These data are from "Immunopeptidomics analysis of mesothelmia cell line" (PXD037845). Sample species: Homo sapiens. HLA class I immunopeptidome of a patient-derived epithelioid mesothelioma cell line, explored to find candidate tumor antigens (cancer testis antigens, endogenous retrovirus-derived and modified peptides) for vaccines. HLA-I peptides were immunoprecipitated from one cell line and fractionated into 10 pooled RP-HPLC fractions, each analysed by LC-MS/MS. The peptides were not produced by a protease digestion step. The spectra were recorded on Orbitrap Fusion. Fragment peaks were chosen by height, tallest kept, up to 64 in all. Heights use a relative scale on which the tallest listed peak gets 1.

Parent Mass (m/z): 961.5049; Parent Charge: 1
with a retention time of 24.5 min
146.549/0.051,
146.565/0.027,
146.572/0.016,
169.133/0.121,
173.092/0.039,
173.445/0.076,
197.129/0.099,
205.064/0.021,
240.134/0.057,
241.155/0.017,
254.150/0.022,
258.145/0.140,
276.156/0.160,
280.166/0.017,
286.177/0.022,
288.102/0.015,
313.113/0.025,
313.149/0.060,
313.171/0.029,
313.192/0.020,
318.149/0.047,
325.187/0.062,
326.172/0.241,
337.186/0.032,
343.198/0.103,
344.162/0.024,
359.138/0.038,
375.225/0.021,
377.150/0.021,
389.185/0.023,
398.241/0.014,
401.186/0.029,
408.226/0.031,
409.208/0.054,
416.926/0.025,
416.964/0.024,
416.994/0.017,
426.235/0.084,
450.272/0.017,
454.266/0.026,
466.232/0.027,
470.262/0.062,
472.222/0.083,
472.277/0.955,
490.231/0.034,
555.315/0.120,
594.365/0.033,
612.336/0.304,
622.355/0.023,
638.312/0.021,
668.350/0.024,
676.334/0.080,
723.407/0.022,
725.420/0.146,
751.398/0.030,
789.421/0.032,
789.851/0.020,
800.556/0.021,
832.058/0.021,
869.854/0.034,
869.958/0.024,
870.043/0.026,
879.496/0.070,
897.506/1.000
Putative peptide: TAIGM(ox)PVEK, 99%
Mods: oxidation on M5
Source protein: Major facilitator superfamily domain-containing protein 10 (MFSD10, Q14728)
Protein's organism: Homo sapiens
Neutral mass: 960.498 Da
Order taken from the database: T1-A2, E8-K9
Labelled peaks:
m/z 897.51: precursor-CH4SO
m/z 472.28: y_4
m/z 612.34: y_6-CH4SO
m/z 326.17: int(PVE)
m/z 276.16: y_2
m/z 725.42: y_7-CH4SO
m/z 258.15: y_2-H2O
m/z 555.32: y_5-CH4SO
m/z 343.20: b_4
m/z 426.24: b_5-CH4SO
m/z 472.22: b_5-H2O
m/z 676.33: y_6
m/z 325.19: b_4-H2O
m/z 318.15: int(IGM(ox))
m/z 173.09: b_2
m/z 490.23: b_5
m/z 789.42: y_7
m/z 751.40: b_8-CH4SO
m/z 401.19: int(GM(ox)PV)
m/z 454.27: y_4-H2O
m/z 668.35: b_7-H2O
m/z 344.16: int(M(ox)PV)
m/z 622.36: b_7-CH4SO
m/z 389.19: int(AIGM(ox))
m/z 286.18: b_3
m/z 375.23: y_3